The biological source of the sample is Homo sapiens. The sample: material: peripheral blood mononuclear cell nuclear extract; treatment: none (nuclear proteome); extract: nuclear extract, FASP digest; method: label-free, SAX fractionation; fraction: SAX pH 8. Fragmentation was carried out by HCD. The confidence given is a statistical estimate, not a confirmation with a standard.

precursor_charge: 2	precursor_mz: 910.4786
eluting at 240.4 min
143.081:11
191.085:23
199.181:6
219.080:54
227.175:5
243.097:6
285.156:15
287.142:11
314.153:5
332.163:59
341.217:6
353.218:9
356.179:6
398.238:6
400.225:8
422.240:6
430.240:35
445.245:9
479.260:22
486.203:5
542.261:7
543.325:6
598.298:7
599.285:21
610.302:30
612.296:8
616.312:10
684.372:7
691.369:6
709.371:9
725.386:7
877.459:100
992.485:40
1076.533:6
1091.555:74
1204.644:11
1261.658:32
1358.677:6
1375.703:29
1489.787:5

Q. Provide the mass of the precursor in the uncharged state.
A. M = (m/z − 1.00728) × 2 = 1818.943 Da.

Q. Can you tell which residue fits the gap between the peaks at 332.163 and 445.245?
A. Observed 113.082, residue mass 113.084, matched to leucine or isoleucine (L/I).

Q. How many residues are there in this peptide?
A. 18 amino acid residues.

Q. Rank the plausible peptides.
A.
1) SMLLNGIVDPAVMGGFAK (confidence 0.99)

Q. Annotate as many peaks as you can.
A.
191.09,a2
199.18,int LL-CO
219.08,b2
227.18,int LL
285.16,int LNG
314.15,b3-H2O
332.16,b3
341.22,int LLN
398.24,int LLNG
422.24,y4
445.25,b4
479.26,y5
542.26,b5-NH3
598.30,b6-H2O
599.29,b6-NH3
610.30,y6
616.31,b6
709.37,y7
877.46,y9
992.49,y10
1091.56,y11
1204.64,y12
1261.66,y13
1358.68,y14-NH3
1375.70,y14

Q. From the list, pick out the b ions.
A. b2, b3, b4 and b6.

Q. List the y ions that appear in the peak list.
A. y4, y5, y6, y7, y9, y10, y11, y12, y13 and y14.